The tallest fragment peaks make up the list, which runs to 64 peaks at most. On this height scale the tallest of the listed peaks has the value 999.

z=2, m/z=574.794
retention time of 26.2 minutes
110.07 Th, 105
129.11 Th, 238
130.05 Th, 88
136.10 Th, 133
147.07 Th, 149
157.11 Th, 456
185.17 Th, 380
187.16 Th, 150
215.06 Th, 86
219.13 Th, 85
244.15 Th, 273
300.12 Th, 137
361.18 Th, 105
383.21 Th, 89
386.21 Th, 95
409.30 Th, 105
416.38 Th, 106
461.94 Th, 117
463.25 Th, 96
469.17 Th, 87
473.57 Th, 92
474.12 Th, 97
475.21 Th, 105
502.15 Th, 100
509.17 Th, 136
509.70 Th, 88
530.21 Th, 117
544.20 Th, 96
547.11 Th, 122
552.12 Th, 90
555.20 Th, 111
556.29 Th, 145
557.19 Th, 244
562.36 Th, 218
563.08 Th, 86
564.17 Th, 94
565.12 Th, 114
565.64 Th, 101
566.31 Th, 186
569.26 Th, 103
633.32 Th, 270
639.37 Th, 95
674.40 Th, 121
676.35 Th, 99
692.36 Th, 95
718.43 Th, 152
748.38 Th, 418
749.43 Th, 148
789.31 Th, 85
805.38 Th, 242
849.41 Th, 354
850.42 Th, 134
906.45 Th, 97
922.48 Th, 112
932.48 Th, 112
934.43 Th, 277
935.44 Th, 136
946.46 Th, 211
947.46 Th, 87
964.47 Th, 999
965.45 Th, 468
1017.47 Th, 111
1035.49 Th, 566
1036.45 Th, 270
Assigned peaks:
147.07	y1
361.18	y3
475.21	y5
562.36	y6
633.32	y7
748.38	y8
849.41	y9
964.47	y10
1035.49	y11
185.17	b2
300.12	b3
674.40	b7
129.11	y1-H2O
946.46	y10-H2O
1017.47	y11-H2O
383.21	b4-H2O
569.26	b6-H2O
157.11	a2
565.64	p-H2O²⁺
749.43	y8 isotope
850.42	y9 isotope
965.45	y10 isotope
1036.45	y11 isotope
Candidates, best first:
#1 LADTDASGGLTK, almost certain, 99%
Bonds covered: 9 of 11
Neutral mass: 1147.573 Da
Peptide ends: one end was not made by the enzyme
Order not fixed by the main ion series: L10-T11

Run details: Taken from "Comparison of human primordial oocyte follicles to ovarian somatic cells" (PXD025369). Organism: Homo sapiens. Sample conditions: clinical group: ovarian surgery patients. Digested with trypsin. Fragmentation by HCD; spectra measured on Orbitrap Eclipse. Fragments were measured at unit resolution, so match them within 0.5 m/z.